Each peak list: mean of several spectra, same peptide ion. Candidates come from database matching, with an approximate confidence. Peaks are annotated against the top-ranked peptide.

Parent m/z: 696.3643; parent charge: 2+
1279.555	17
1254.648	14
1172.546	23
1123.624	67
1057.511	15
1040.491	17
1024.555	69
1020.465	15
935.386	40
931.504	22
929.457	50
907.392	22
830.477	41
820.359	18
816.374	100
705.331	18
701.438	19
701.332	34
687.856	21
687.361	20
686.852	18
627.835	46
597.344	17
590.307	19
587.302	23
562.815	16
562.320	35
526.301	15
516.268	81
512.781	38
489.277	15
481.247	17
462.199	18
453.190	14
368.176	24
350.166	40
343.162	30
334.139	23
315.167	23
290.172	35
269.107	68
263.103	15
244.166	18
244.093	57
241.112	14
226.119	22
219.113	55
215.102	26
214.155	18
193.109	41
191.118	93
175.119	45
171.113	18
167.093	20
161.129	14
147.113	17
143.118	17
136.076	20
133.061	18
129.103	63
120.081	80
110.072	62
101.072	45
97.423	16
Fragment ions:
y1 +R 175.119
y4 +SNL 489.277
y6 +LV 701.438
y7 +E 830.477
y8 +H(+57.02) 1024.555
y8++ 512.781
y9 +V 1123.624
y9++ 562.320
y10++ +M 627.835
b2 +HM 269.107
b3 +V 368.176
b3-H2O 350.166
a2 241.112
precursor-H2O++ 687.361
precursor-NH3++ 687.856
SNL internal 315.167
Imm-H 110.072
y9++ M+1 562.815
Best match: HMVH(+57.02)ELVSNLR
Chance of being right: 0.98
Theoretical neutral mass: 1390.7140 Da | Intensity explained: 32% | Backbone bonds with an ion: 7 of 10 | Protein: Triosephosphate isomerase (tpiA, P0A858) | Taxon: Escherichia coli

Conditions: Sample organism: Escherichia coli. The spectra were recorded with HCD fragmentation.